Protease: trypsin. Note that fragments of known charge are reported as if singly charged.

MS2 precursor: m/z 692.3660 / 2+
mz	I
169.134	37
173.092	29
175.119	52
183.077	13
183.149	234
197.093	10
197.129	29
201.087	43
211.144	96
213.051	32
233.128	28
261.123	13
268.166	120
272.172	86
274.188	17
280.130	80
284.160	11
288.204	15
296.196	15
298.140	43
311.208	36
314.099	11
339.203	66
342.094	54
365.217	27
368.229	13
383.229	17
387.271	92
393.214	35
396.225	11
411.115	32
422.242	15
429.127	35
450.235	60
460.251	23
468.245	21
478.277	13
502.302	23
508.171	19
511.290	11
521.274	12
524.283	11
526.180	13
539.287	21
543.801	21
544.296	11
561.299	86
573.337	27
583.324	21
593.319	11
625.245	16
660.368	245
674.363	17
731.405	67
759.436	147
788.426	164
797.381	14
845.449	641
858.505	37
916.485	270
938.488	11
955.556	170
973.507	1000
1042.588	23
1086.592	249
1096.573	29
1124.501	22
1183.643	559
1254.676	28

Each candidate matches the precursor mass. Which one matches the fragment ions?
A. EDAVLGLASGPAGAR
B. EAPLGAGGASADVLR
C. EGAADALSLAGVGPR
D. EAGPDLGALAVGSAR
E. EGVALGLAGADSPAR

Choose B, EAPLGAGGASADVLR. Count the b and y ions that match: 2 for A, 19 for B, 3 for C, 4 for D and 2 for E.

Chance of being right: 0.99
Explained peaks:
ion	m/z
y1 +R	175.12
y2 +L	288.20
y3 +V	387.27
y4 +D	502.30
y5 +A	573.34
y6 +S	660.37
y7 +A	731.41
y8 +G	788.43
y9 +G	845.45
y10 +A	916.49
y11 +G	973.51
y12 +L	1086.59
y12++	543.80
y13 +P	1183.64
y14 +A	1254.68
b2 +EA	201.09
b3 +P	298.14
b5 +LG	468.25
b6 +A	539.29
y13-H2O++	583.32
b2-H2O	183.08
b3-H2O	280.13
b4-H2O	393.21
b5-H2O	450.24
b6-H2O	521.27
a2	173.09
a6	511.29
int PL-CO	183.15
int PL	211.14
int PLG	268.17
int APLG	339.20
int PLGAG	396.23